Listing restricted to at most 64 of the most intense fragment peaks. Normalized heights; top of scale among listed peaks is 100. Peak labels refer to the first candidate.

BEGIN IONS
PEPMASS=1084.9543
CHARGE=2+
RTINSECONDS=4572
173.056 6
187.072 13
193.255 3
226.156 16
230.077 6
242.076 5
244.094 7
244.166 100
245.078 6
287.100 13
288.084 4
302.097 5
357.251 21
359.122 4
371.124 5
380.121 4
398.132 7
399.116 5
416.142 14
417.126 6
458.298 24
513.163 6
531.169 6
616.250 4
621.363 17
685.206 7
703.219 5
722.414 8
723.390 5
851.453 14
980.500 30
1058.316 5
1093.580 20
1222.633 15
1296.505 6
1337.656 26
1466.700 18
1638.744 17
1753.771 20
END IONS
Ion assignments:
* 244.166 = y2
* 357.251 = y3
* 458.298 = y4
* 621.363 = y5
* 722.414 = y6
* 851.453 = y7
* 980.500 = y8
* 1093.580 = y9
* 1222.633 = y10
* 1337.656 = y11
* 1466.700 = y12
* 1638.744 = y14
* 1753.771 = y15
* 173.056 = b2
* 230.077 = b3
* 287.100 = b4
* 416.142 = b5
* 531.169 = b6
* 703.219 = b8
* 226.156 = y2-18
* 398.132 = b5-18
* 513.163 = b6-18
* 685.206 = b8-18
* 1058.316 = b11-18
* 187.072 = internal-GE
* 244.094 = internal-GGE
* 245.078 = internal-ED
* 288.084 = internal-DGD
* 302.097 = internal-GED
* 359.122 = internal-GGED
* 417.126 = internal-EDGD
Proposed sequence: DGGGEDGDEDELEETYTLPK
Assignment confidence: very strong
Modifications: none
Monoisotopic mass: 2167.8917 Da
Explained intensity: 93%
Cleavages seen: 16 of 19
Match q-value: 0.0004
Protein: ABC transporter (THAPSDRAFT_22016, B8BWG8)
Location: 481-500
Residues whose order the peaks leave open: D1-G2, G7-D8, P19-K20

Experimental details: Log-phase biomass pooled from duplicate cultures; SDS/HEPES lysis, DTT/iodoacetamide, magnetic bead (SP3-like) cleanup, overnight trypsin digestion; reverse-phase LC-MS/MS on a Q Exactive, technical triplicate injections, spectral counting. Experimental condition: organism: Thalassiosira pseudonana; strain: CCMP1335; material: whole cells; treatment: cobalt added (no zinc); time: log phase; medium: EDTA-buffered trace metal seawater medium. Cleaved with trypsin. Instrument used: Q Exactive.